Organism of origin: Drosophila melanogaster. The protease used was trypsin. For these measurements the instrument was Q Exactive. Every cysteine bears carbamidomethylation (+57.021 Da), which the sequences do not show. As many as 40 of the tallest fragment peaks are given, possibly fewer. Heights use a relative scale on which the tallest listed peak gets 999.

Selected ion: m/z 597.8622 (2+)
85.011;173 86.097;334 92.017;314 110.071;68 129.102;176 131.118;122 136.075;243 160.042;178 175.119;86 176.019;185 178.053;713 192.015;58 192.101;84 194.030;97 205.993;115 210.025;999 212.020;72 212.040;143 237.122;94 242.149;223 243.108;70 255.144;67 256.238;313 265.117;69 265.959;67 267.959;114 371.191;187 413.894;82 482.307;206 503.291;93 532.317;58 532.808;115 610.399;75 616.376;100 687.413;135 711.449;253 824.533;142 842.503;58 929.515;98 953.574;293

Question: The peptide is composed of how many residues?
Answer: Its length is 10 residues.

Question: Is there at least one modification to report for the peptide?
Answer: No reportable modification.

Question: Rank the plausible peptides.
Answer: LQEITKPLPR, very high, 99%

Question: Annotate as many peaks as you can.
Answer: 86.097 [imm. L/I] | 175.119 [y1] | 242.149 [b2] | 255.144 [y2-NH3] | 371.191 [b3] | 482.307 [y4] | 532.317 [y9-H2O++] | 532.808 [y9-NH3++] | 610.399 [y5] | 711.449 [y6] | 824.533 [y7] | 953.574 [y8]

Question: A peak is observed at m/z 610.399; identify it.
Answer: The peak at m/z 610.399 comes from y5, that is, the last 5 residues (KPLPR), charge 1+.

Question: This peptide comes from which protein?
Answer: Symplekin (Sym, Q8MSU4), residues 533 to 542.

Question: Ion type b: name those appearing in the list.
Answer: b2 and b3.